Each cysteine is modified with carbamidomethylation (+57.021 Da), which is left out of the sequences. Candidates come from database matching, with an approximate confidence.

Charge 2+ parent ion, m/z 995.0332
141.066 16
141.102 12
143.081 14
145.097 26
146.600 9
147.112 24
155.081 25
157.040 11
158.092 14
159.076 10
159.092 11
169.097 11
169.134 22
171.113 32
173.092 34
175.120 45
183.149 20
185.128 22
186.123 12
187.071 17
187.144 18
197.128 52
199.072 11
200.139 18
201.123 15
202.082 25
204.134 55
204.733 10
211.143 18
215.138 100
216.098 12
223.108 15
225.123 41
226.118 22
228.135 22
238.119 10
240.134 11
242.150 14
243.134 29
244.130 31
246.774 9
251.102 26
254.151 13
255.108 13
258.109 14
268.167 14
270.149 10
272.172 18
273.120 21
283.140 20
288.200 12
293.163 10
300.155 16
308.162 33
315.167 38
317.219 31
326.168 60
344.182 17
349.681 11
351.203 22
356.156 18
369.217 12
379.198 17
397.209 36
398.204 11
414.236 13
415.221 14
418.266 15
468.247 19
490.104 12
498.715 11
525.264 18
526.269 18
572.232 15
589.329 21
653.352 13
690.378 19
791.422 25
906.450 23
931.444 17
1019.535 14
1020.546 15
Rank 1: ELTAAGLSNLIDTTGNTIGK (confidence 0.99)
Modifications: none
Elemental formula: C84H145N23O32
Calculated mass: 1988.0426 Da
Error: +4.6 ppm
Matched intensity: 43%
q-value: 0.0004
Protein match: Glycine--tRNA ligase (CHLRE_05g233800v5, A0A2K3DRT1)
Organism: Chlamydomonas reinhardtii
Neutral mass: 1988.052 Da
Interpreted peaks:
y1	147.112
y2	204.134
y3	317.219
y4	418.266
y6	589.329
y7	690.378
y8	791.422
y9	906.450
y10	1019.535
b2	243.134
b3	344.182
b4	415.221
y2-18	186.123
b2-18	225.123
b3-18	326.168
b4-18	397.209
b5-18	468.247
b6-18	525.264
a2	215.138
internal-TAA-18	226.118
internal-AGL	242.150
internal-TAA	244.130
internal-TGN-18	255.108
internal-TGN	273.120
internal-LSN	315.167
y10+i	1020.546

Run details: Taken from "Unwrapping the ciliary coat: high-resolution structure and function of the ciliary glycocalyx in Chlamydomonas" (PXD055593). The material is from Chlamydomonas reinhardtii. Digested with trypsin. The mass spectrometer used was Q Exactive HF, with HCD as the fragmentation method.